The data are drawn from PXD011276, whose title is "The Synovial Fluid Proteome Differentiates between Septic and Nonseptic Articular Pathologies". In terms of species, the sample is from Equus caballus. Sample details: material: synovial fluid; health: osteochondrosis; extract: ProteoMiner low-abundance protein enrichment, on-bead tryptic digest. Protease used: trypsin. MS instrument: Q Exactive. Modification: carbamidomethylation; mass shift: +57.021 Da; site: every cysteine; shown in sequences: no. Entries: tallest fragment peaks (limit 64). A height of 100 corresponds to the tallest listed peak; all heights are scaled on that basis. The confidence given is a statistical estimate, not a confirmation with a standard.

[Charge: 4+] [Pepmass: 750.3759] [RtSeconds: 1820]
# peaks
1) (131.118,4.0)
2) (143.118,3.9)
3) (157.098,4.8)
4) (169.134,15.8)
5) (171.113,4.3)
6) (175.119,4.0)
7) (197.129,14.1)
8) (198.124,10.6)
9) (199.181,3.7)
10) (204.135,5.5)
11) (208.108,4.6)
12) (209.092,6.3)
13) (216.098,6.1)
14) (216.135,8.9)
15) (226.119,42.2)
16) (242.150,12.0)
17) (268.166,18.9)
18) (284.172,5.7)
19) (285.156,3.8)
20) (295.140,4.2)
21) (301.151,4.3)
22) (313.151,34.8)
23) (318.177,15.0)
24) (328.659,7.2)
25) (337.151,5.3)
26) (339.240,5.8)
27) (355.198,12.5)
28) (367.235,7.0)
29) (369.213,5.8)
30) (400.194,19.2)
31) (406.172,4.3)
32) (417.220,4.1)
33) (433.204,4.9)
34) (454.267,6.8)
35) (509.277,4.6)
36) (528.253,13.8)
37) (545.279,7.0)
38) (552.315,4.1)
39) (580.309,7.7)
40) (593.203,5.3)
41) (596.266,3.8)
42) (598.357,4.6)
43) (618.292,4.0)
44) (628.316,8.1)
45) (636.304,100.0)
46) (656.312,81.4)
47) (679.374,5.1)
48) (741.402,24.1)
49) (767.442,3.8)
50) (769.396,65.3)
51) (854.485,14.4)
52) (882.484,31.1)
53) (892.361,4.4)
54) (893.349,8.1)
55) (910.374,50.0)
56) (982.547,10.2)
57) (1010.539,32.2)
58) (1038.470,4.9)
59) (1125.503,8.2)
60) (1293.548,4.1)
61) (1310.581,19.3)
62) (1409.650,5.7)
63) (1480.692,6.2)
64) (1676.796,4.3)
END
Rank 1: RQDQQIIQPQSPVAVGQSKPGCYDNGK (prob. 0.99)
Modified residues: only the fixed ones; Molecular formula: C126H204N40O43S; Explained intensity: 78%; Bonds covered: 17 of 26; Protein: Fibronectin (FN1, Q28377); Taxon: Equus caballus; Neutral mass: 2997.474 Da; Stretches of unproven order: R1-D3, P9-S11, P12-V13, G16-Q17, P20-C22, G26-K27
Peaks accounted for: 143.118 int VA-CO, 157.098 int VG, 169.134 int PV-CO, 171.113 int VA, 197.129 int PV, 198.124 int QP-CO, 204.135 y2, 216.098 int QS, 216.135 int SK, 226.119 int QP, 242.150 int QI, 268.166 int PVA, 285.156 int VGQ, 295.140 int PQS-H2O, 301.151 y3-NH3, 313.151 int PQS, 318.177 y3, 328.659 b5++, 355.198 int SPVA, 367.235 int PVAV, 400.194 b3, 433.204 y4, 528.253 b4, 552.315 int PVAVGQ, 580.309 int PQSPVA, 593.203 int PGCYD, 596.266 y5, 628.316 a5, 656.312 b5, 741.402 a6, 769.396 b6, 854.485 a7, 882.484 b7, 892.361 y8-H2O, 893.349 y8-NH3, 910.374 y8, 982.547 a8, 1010.539 b8, 1038.470 y9, 1125.503 y10, 1293.548 y12-NH3, 1310.581 y12, 1409.650 y13, 1480.692 y14, 1676.796 y16